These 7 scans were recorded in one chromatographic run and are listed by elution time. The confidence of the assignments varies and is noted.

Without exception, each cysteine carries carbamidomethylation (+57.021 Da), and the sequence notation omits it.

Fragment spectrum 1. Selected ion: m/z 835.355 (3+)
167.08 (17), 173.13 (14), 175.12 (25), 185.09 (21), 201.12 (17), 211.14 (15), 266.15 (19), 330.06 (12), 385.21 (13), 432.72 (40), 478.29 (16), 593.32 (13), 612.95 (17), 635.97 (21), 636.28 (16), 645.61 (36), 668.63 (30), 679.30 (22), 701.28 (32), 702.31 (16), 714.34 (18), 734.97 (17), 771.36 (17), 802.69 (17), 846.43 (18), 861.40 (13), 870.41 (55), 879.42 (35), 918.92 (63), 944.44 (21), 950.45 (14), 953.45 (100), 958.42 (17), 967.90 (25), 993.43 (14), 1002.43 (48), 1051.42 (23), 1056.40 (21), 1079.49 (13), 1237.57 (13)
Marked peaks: 175.12 [y1 +R], 478.29 [y3 +FR], 593.32 [y4 +D], 432.72 [y7^2 +GVD], 1051.42 [y17^2], 734.97 [y18^3 +T], 201.12 [b2 +LS], 846.43 [y7-H2O], 714.34 [y12-H3PO4^2], 771.36 [y13-H3PO4^2], 870.41 [y15-H3PO4^2], 1002.43 [y17-H3PO4^2], 385.21 [b4-H2O], 173.13 [a2], 802.69 [prec-H3PO4^3]
Top candidate: LSTTPS[+79.9663]PTNS[+79.9663]LHEDGVDDFRR
How sure: very likely
Molecular formula: C98H156N30O43P2
Neutral mass: 2503.043 Da

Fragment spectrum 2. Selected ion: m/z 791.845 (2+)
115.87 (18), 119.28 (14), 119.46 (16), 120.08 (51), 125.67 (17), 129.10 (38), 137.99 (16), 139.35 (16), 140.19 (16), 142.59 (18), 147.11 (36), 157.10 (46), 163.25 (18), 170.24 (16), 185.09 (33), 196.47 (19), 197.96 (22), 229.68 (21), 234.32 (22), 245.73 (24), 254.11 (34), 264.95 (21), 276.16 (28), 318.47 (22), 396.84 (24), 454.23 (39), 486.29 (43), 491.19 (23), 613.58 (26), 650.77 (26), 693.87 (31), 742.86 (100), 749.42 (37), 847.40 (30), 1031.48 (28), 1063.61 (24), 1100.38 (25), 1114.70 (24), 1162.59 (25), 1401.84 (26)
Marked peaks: 147.11 [y1 +K], 276.16 [y2 +E], 486.29 [y4 +PI], 847.40 [y7 +PPS[+79.9663]], 1031.48 [y9 +PS], 185.09 [b2 +SP], 129.10 [y1-H2O], 749.42 [y7-H3PO4], 254.11 [b3-H2O], 454.23 [b5-H3PO4], 157.10 [a2], 742.86 [prec-H3PO4^2]
Top candidate: SPSLS[+79.9663]PSPPS[+79.9663]PIEK
How sure: toss-up
Could also be: SPS[+79.9663]LSPSPPS[+79.9663]PIEK, long shot; S[+79.9663]PSLSPSPPS[+79.9663]PIEK, long shot
Same sequence; the site is what is uncertain.
Neutral mass: 1581.675 Da

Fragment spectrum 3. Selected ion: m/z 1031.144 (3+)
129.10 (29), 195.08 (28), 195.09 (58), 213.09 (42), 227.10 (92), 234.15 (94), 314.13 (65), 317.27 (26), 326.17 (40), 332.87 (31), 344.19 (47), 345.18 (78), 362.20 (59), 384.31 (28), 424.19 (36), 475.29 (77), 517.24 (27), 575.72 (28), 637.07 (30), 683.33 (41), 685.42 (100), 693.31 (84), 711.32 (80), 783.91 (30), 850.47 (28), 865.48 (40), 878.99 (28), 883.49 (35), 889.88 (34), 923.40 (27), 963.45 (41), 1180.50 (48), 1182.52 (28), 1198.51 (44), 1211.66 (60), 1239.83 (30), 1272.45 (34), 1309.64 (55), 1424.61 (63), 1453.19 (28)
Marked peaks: 234.15 [y2 +SK], 362.20 [y3 +Q], 475.29 [y4 +L], 685.42 [y6 +PL], 1309.64 [y11], 195.09 [b2 +GH], 424.19 [b4 +TQ], 711.32 [b6 +TW], 923.40 [b8 +PD], 1198.51 [b11 +TSS], 1424.61 [b13 +PE], 129.10 [y1-H2O], 344.19 [y3-H2O], 345.18 [y3-NH3], 883.49 [y8-H3PO4], 963.45 [y8-H2O], 1211.66 [y11-H3PO4], 693.31 [b6-H2O], 1180.50 [b11-H2O], 683.33 [a6], 213.09 [PD internal], 227.10 [PE internal], 314.13 [PDT internal], 326.17 [PEV internal], 517.24 [TQTW internal]
Top candidate: GHTQTWPDTSSPEVMQTQVES[+79.9663]PLLQSK
How sure: very likely
Molecular formula: C129H204N35O49PS
Neutral mass: 3090.410 Da

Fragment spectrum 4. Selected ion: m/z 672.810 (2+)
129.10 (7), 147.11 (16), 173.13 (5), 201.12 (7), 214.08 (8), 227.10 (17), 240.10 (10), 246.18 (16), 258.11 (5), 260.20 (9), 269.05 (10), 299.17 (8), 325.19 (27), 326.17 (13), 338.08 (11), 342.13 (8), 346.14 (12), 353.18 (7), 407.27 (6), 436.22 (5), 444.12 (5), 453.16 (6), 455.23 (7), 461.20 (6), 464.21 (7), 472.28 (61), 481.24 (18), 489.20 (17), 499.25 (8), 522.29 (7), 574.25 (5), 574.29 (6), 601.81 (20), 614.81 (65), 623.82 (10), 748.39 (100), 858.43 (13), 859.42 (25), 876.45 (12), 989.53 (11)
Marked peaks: 147.11 [y1 +K], 260.20 [y2 +I], 407.27 [y3 +F], 522.29 [y4 +D], 326.17 [y5^2 +E], 748.39 [y6 +P], 876.45 [y7 +Q], 989.53 [y8 +L], 269.05 [b2 +S[+79.9663]T], 129.10 [y1-H2O], 858.43 [y7-H2O], 859.42 [y7-NH3], 258.11 [b3-H3PO4], 338.08 [b3-H2O], 499.25 [b5-H3PO4], 623.82 [prec-H3PO4^2], 173.13 [SL-CO internal], 201.12 [SL internal], 227.10 [PE internal], 342.13 [PED internal], 489.20 [PEDF internal]
Top candidate: S[+79.9663]TSLQPEDFIK
How sure: likely
Could also be: ST[+79.9663]SLQPEDFIK, long shot
Same sequence; the site is what is uncertain.
Neutral mass: 1343.605 Da

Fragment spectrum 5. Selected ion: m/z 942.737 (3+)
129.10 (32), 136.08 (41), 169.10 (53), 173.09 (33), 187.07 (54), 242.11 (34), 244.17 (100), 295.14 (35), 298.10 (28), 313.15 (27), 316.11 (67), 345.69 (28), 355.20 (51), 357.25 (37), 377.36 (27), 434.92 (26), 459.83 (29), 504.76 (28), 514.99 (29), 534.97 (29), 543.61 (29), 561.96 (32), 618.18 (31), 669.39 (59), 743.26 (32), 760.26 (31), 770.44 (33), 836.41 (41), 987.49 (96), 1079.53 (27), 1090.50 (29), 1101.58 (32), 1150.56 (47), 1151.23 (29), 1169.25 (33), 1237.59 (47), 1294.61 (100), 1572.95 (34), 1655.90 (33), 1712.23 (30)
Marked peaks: 244.17 [y2 +PK], 357.25 [y3 +L], 669.39 [y6 +PQS], 770.44 [y7 +T], 987.49 [y9 +GC], 1150.56 [y10 +Y], 1237.59 [y11 +S], 1294.61 [y12 +G], 173.09 [b2 +TA], 129.10 [y1-H2O], 242.11 [b3-H2O], 355.20 [b4-H2O], 169.10 [PA internal], 187.07 [EG internal], 295.14 [PQS-H2O internal], 313.15 [PQS internal], 136.08 [immonium Y]
Top candidate: TASISSS[+79.9663]PSEGT[+79.9663]PAVGSYGCTPQSLPK
How sure: long shot
Could also be: TAS[+79.9663]ISSS[+79.9663]PSEGTPAVGSYGCTPQSLPK, long shot; TAS[+79.9663]ISSSPSEGT[+79.9663]PAVGSYGCTPQSLPK, long shot; TASISS[+79.9663]S[+79.9663]PSEGTPAVGSYGCTPQSLPK, long shot
Same sequence; the site is what is uncertain.
Neutral mass: 2825.189 Da

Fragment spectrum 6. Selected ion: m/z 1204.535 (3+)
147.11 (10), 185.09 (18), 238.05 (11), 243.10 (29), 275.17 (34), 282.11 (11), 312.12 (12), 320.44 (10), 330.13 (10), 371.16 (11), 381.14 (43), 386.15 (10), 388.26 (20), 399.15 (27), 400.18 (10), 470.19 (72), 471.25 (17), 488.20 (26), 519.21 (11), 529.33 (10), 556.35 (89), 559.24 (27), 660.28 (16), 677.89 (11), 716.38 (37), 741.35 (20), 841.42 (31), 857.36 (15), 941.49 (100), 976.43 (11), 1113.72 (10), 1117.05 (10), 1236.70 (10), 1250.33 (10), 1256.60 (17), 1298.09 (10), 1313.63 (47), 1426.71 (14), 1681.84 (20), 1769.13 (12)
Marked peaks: 147.11 [y1 +K], 275.17 [y3 +GA], 388.26 [y4 +L], 556.35 [y6 +PA], 716.38 [y7 +C], 941.49 [y10 +PGA], 471.25 [y10^2], 1256.60 [y15], 1313.63 [y16 +G], 1426.71 [y17 +L], 1681.84 [y20 +PSA], 841.42 [y20^2], 243.10 [b2 +[+42.0106]-AE], 330.13 [b3 +S], 488.20 [b5 +SA], 559.24 [b6 +A], 660.28 [b7 +T], 312.12 [b3-H2O], 399.15 [b4-H2O], 470.19 [b5-H2O], 857.36 [b9-H3PO4], 185.09 [PS internal], 386.15 [PGAC internal]
Top candidate: [+42.0106]-AESSAATQS[+79.9663]PSVSSSSSGAEPSALGGGGGSPGACPALGAK
How sure: likely
Neutral mass: 3610.583 Da

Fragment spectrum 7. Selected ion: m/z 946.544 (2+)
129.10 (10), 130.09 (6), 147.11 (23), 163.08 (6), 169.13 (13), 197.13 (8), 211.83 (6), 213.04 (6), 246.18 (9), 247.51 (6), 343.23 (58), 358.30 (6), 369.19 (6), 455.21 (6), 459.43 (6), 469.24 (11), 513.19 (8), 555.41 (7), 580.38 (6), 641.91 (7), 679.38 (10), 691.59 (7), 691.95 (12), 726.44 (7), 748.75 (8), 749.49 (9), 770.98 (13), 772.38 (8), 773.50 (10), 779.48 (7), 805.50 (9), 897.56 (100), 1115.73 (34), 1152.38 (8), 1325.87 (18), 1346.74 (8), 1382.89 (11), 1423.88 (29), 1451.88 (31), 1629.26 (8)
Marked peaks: 147.11 [y1 +K], 246.18 [y2 +V], 343.23 [y3 +P], 749.49 [y7], 1115.73 [y10 +PIR], 1325.87 [y12 +PI], 1382.89 [y13 +G], 691.95 [y13^2], 770.98 [y15^2 +SA], 129.10 [y1-H2O], 130.09 [y1-NH3], 805.50 [y16-H3PO4^2], 469.24 [b6-H3PO4], 679.38 [b8-H3PO4], 1451.88 [b15-H3PO4], 726.44 [b15-H3PO4^2], 897.56 [prec-H3PO4^2], 169.13 [VP-CO internal], 197.13 [VP internal]
Top candidate: ALS[+79.9663]SAGPIPIRPPIVPVK
How sure: very likely
Molecular formula: C85H147N22O24P
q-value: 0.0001
Neutral mass: 1891.073 Da

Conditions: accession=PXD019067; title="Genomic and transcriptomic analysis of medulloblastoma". This one is from Mus musculus. The study asks how loss of the nuclear-envelope phosphatase CTDNEP1 drives MYC-amplified medulloblastoma. Label-free phosphoproteomics compared primary cerebellar neural progenitor cells from Ctdnep1 conditional knockout mice with control mice to find candidate CTDNEP1 substrates. Conditions of this sample: material: cerebellar neural progenitor cells (primary culture); extract: phosphopeptides. The sample was digested using trypsin. Spectra from LTQ Orbitrap Elite.